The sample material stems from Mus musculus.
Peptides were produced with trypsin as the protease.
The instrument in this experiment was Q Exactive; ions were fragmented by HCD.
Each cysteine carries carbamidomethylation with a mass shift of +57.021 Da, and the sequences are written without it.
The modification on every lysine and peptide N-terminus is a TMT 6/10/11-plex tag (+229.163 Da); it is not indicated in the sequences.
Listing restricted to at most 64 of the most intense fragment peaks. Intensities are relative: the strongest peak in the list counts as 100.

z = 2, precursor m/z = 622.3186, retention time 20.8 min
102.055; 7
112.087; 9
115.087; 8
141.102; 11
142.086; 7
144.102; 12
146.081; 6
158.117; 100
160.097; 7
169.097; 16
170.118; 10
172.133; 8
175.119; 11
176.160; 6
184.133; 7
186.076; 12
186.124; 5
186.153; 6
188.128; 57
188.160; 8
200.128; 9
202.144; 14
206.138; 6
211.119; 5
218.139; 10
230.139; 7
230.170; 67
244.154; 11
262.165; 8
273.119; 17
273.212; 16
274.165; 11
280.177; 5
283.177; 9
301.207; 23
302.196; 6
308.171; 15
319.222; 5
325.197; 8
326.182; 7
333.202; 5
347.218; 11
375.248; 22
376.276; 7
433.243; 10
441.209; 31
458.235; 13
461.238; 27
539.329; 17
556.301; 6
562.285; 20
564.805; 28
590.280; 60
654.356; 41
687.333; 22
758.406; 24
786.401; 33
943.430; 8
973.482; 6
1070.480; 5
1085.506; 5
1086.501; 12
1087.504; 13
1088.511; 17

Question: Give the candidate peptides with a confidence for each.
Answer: ACEPVPARD
ID confidence: near certain

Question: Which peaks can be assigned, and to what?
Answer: 102.06 [immonium E], 112.09 [immonium R-NH3], 230.17 [intact tag], 273.12 [y2-NH3], 273.21 [a1], 301.21 [b1], 325.20 [PAR internal], 433.24 [a2], 441.21 [y4-NH3], 458.24 [y4], 461.24 [b2], 562.29 [a3], 590.28 [b3], 654.36 [y6], 687.33 [b4], 758.41 [a5], 786.40 [b5], 943.43 [y8]